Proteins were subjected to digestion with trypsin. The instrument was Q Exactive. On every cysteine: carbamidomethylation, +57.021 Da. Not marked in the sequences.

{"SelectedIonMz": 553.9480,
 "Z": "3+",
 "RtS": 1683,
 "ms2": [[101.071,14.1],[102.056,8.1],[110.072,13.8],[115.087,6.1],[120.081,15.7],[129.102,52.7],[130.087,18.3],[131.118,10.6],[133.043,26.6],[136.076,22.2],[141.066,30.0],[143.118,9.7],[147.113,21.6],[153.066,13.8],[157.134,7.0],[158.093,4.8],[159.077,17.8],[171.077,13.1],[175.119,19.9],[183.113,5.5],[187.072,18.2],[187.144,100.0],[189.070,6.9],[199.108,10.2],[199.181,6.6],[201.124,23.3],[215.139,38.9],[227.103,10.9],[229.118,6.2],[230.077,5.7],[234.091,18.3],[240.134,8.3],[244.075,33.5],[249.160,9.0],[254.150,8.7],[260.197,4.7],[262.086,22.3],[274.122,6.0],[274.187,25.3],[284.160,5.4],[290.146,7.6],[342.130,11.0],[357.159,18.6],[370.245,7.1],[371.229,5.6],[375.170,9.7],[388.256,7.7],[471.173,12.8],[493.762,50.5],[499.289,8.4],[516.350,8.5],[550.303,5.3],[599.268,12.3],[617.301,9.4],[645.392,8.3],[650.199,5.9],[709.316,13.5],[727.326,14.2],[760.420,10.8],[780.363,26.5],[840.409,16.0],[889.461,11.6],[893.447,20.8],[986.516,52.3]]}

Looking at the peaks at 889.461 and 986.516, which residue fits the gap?
A gap of 97.055 fits proline (P), residue mass 97.053.

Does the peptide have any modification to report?
Nope.

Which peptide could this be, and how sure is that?
ADICTLPEDEKQIK, secure, 99%

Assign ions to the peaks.
101.071 imm Q, 102.056 imm E, 129.102 y1-H2O, 130.087 y1-NH3, 133.043 imm C(cam), 147.113 y1, 159.077 a2, 187.072 b2, 260.197 y2, 342.130 internal PED, 357.159 internal ICT-H2O, 370.245 y3-H2O, 371.229 y3-NH3, 375.170 internal ICT, 388.256 y3, 471.173 internal PEDE, 493.762 y8++, 499.289 internal EKQI, 516.350 y4, 550.303 y9++, 599.268 internal PEDEK, 645.392 y5, 727.326 internal PEDEKQ, 760.420 y6, 889.461 y7, 986.516 y8

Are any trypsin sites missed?
The number of missed sites is 1: after K11.

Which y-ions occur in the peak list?
y1, y2, y3, y4, y5, y6, y7, y8 and y9.